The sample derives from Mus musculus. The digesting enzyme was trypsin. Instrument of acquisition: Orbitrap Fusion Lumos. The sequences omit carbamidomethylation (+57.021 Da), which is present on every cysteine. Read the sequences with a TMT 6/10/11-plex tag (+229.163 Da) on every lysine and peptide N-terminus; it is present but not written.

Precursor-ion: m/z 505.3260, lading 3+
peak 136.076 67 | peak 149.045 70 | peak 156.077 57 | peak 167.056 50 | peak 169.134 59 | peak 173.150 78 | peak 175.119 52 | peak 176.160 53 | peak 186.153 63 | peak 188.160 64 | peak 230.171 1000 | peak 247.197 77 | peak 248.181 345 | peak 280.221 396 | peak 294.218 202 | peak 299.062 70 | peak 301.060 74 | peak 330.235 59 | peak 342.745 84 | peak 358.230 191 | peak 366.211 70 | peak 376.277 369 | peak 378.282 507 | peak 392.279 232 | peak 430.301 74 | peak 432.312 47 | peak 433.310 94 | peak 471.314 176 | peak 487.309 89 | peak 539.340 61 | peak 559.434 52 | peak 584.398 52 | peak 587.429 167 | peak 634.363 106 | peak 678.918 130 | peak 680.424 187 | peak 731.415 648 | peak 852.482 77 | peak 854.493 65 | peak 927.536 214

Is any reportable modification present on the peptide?
None.

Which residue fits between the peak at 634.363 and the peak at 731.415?
That is a gap of 97.052, so it matches proline (P) (residue mass 97.053).

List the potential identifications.
KPVPEEK
Assignment confidence: very strong

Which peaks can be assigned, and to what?
230.171 (intact tag), 294.218 (b1^2), 342.745 (b2^2), 366.211 (y4^2), 376.277 (y1), 392.279 (b3^2), 487.309 (y2-H2O), 559.434 (a1), 587.429 (b1), 634.363 (y3), 731.415 (y4), 927.536 (y6)

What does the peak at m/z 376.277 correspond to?
Peak at m/z 376.277, assigned y1: the last residue (K), charge 1+.

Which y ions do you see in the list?
y1, y3, y4 and y6.